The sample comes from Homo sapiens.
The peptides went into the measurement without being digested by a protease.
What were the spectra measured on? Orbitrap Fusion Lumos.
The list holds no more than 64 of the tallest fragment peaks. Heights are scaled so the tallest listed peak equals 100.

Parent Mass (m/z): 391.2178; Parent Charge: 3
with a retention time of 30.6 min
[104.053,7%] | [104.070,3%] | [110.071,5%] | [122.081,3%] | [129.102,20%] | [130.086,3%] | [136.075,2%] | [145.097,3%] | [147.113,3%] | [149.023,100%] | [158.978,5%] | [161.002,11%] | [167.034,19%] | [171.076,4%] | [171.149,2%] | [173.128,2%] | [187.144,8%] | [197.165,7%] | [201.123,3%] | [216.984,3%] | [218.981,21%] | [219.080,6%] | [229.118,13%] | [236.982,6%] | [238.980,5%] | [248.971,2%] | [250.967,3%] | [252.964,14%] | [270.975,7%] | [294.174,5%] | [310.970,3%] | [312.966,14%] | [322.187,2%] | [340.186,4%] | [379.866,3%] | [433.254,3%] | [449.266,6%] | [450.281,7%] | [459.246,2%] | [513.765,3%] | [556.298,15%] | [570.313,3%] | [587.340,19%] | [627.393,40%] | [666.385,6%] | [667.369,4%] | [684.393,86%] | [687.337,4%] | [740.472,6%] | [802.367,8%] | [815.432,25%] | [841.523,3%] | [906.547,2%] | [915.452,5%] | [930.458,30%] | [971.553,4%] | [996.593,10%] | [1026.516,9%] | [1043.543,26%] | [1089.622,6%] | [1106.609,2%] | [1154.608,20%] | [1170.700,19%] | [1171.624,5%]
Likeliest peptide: KIDMPHRFK (very strong, 99%)
Molecular formula: C53H86N16O12S; Theoretical neutral mass: 1170.6332 Da; Precursor error: -1.4 ppm; Share of listed intensity explained: 38%; Bonds covered: 7 of 8; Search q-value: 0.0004; Protein: Protein kinase C theta type (PRKCQ, Q04759); Location: 227-235; Observed mass: 1170.632 Da; Order not shown by the fragments: R7-F8
Peak identities: y1 +K (147.113), y3 +RF (450.281), y4 +H (587.340), y4 2+ (294.174), y5 +P (684.393), y6 +M (815.432), y7 +D (930.458), y8 +I (1043.543), y1-H2O (129.102), y1-NH3 (130.086), y3-NH3 (433.254), y4-NH3 (570.313), y5-NH3 (667.369), y8-NH3 (1026.516), y8-NH3 2+ (513.765), b3-NH3 (340.186), immonium M (104.053), immonium H (110.071)